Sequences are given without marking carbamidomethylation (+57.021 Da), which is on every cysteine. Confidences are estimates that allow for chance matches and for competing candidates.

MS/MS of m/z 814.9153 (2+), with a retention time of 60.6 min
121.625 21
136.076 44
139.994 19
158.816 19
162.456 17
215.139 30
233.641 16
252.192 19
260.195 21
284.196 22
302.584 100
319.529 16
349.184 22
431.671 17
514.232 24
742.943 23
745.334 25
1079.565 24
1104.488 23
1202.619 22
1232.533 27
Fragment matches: 349.184 (y3 +SSR), 745.334 (y6 +HCV), 1104.488 (y9 +MLD), 1232.533 (y10 +Q), 284.196 (b3 +GIL)
Candidate: GILIQMLDHCVSSR
How sure: highly likely
Intensity explained: 21%
Bonds covered: 5 of 13
Protein match: Nephrocystin 3-like N-terminal domain-containing protein (ASPBRDRAFT_162737, A0A1L9U5M6)
Protein positions: 331-344

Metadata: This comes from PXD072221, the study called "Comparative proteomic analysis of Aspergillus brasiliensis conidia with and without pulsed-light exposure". Sample source (organism): Aspergillus brasiliensis CBS 101740. Sample conditions: strain: CBS 101740; material: conidia; treatment: untreated control; dose: 0 J/cm2. The proteins were cleaved with trypsin. Source instrument: Q Exactive HF.